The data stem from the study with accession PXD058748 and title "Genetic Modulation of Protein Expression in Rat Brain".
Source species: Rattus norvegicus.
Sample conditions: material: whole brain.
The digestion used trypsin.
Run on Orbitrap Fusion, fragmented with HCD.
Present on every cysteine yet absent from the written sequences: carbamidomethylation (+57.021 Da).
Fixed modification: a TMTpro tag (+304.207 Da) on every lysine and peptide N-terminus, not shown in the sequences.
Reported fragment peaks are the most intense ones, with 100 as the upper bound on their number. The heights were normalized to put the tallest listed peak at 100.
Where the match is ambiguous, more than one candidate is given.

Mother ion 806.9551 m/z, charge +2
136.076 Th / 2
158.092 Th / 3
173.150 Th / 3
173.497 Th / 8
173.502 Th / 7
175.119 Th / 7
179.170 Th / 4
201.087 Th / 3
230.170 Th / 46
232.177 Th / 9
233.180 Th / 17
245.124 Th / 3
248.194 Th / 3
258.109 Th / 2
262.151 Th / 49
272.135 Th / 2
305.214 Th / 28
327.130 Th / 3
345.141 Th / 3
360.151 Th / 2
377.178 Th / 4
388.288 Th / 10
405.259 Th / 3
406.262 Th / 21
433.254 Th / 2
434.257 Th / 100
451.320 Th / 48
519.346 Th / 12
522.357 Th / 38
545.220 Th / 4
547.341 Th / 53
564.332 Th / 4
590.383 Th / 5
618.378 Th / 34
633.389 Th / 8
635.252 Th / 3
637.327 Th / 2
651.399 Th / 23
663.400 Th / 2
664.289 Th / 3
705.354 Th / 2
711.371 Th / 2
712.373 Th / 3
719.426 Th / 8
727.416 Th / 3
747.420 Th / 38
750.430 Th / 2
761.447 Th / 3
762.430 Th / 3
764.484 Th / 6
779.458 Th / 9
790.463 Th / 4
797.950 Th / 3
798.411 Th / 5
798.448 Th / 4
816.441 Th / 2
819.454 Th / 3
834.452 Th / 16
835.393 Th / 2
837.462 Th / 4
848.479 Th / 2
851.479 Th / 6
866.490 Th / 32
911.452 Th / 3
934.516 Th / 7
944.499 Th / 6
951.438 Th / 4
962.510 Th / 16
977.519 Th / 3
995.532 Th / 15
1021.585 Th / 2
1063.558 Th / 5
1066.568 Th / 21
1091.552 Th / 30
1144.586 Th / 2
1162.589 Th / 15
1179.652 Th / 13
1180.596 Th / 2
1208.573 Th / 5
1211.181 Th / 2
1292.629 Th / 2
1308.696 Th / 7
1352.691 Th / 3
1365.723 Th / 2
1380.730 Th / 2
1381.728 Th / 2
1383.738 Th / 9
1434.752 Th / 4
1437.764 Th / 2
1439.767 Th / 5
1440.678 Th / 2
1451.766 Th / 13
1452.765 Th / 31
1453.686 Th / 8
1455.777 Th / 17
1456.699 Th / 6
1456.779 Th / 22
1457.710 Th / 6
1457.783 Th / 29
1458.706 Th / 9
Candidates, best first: {"EIAESQEAK": 0.99}
Molecular formula: C57[13C]14H119N13[15N]4O24 | Theoretical neutral mass: 1611.8965 Da | Share of listed intensity explained: 59% | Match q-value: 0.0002 | Species: Rattus norvegicus
Annotated peaks:
* 201.087 = int AE
* 258.109 = int QE
* 305.214 = intact tag
* 327.130 = int ESQ-H2O
* 345.141 = int ESQ
* 406.262 = a1
* 434.257 = b1
* 451.320 = y1
* 519.346 = a2
* 522.357 = y2
* 547.341 = b2
* 590.383 = a3
* 618.378 = b3
* 633.389 = y3-H2O
* 651.399 = y3
* 719.426 = a4
* 747.420 = b4
* 761.447 = y4-H2O
* 762.430 = y4-NH3
* 779.458 = y4
* 797.950 = p-H2O++
* 798.448 = p-NH3++
* 816.441 = b5-H2O
* 834.452 = b5
* 848.479 = y5-H2O
* 866.490 = y5
* 934.516 = a6
* 944.499 = b6-H2O
* 962.510 = b6
* 977.519 = y6-H2O
* 995.532 = y6
* 1063.558 = a7
* 1066.568 = y7
* 1091.552 = b7
* 1144.586 = b8-H2O
* 1162.589 = b8
* 1179.652 = y8